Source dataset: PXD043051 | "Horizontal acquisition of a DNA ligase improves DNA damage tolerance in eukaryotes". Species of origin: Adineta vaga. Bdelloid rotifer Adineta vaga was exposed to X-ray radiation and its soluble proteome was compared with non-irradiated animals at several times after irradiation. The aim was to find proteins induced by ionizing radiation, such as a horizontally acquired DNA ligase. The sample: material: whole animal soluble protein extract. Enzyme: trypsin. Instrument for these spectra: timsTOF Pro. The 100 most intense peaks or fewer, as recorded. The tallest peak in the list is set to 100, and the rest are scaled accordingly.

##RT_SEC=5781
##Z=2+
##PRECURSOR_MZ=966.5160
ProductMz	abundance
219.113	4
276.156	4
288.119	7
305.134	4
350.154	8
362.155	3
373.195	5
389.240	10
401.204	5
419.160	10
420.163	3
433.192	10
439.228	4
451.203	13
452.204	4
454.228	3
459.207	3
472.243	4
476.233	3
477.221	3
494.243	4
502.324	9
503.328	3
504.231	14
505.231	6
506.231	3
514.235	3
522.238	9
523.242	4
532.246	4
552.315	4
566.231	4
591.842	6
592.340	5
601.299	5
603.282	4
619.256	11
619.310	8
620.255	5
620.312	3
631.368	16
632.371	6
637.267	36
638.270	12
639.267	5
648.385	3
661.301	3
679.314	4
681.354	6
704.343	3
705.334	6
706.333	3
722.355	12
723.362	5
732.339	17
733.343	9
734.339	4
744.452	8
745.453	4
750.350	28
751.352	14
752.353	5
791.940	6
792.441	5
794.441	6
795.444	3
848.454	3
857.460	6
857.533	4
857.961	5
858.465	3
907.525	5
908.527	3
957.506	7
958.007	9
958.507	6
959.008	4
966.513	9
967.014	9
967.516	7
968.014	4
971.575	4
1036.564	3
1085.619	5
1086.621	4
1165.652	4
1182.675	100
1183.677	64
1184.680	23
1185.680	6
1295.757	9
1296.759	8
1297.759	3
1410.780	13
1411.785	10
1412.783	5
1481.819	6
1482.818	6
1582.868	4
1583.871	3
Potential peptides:
  AFMTADLPNNLIELLEK (prob. 0.99)
Chemical formula: C87H142N20O27S | Mass error: +5.2 ppm | Matched intensity: 87% | Bond coverage: 14 of 16 | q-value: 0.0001 | Neutral mass: 1931.017 Da | Residues whose order the peaks leave open: A1-F2, E16-K17
Fragment matches: 276.156 = y2, 389.240 = y3, 502.324 = y4, 631.368 = y5, 744.452 = y6, 857.533 = y7, 971.575 = y8, 1085.619 = y9, 1182.675 = y10, 591.842 = y10++, 1295.757 = y11, 648.385 = y11++, 1410.780 = y12, 1481.819 = y13, 1582.868 = y14, 791.940 = y14++, 857.460 = y15++, 219.113 = b2, 350.154 = b3, 451.203 = b4, 522.238 = b5, 637.267 = b6, 750.350 = b7, 1165.652 = y10-NH3, 848.454 = y15-H2O++, 433.192 = b4-H2O, 504.231 = b5-H2O, 619.256 = b6-H2O, 732.339 = b7-H2O, 494.243 = a5, 722.355 = a7, 957.506 = precursor-H2O++, 958.007 = precursor-NH3++, 966.513 = precursor++, 288.119 = int TAD, 401.204 = int TADL, 419.160 = int MTAD, 439.228 = int LPNN, 552.315 = int PNNLI, 681.354 = int PNNLIE, 420.163 = int MTAD isotope, 452.204 = b4 isotope, 503.328 = y4 isotope, 505.231 = b5-H2O isotope, 506.231 = b5-H2O 2nd isotope, 523.242 = b5 isotope, 592.340 = y10++ isotope, 620.255 = b6-H2O isotope, 632.371 = y5 isotope, 638.270 = b6 isotope, 723.362 = a7 isotope, 733.343 = b7-H2O isotope, 745.453 = y6 isotope, 751.352 = b7 isotope, 752.353 = b7 2nd isotope, 792.441 = y14++ isotope, 857.961 = y15++ isotope, 858.465 = y15++ 2nd isotope, 958.507 = precursor-NH3++ isotope, 959.008 = precursor-NH3++ 2nd isotope, 967.014 = precursor++ isotope, 967.516 = precursor++ 2nd isotope, 968.014 = precursor++ 3rd isotope, 1086.621 = y9 isotope, 1183.677 = y10 isotope, 1184.680 = y10 2nd isotope, 1185.680 = y10 3rd isotope, 1296.759 = y11 isotope, 1297.759 = y11 2nd isotope, 1411.785 = y12 isotope, 1412.783 = y12 2nd isotope, 1482.818 = y13 isotope, 1583.871 = y14 isotope